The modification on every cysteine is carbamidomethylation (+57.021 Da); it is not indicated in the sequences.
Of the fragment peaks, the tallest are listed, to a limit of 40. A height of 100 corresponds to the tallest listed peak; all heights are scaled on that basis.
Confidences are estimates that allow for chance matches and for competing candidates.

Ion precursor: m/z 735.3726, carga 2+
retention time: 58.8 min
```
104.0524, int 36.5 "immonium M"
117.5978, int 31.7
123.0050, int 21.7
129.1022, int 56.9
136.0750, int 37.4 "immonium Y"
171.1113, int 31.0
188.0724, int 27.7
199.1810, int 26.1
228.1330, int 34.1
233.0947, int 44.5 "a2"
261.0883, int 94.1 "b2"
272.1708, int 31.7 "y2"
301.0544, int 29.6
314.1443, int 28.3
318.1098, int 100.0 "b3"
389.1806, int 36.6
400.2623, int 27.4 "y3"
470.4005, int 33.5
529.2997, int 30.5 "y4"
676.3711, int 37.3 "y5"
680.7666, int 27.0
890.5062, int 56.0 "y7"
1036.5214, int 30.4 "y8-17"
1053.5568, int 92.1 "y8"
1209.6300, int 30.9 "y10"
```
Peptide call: MEGVYTLFEKPR - firm
PTMs: none
Elemental formula: C67H104N16O19S
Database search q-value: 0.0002
Source protein: DNA-directed RNA polymerase subunit beta' (rpoC, A0A0K2G9J9)
Residues: 1-12
Residues whose order the peaks leave open: M1-E2, T6-L7, P11-R12

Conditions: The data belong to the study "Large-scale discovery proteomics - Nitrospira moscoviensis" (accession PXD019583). Sample from Nitrospira moscoviensis. Recorded for this sample: run type: fraction series; strain: M-1; genome: NZ_CP011801.1; material: cells; medium: NOB mineral salts medium with nitrite; setting: membrane bioreactor, steady state; extract: soluble protein fraction, high pH reversed-phase fractionated; fraction: high pH fraction 7. Protein digestion was performed with trypsin. The peptides were measured on Q Exactive.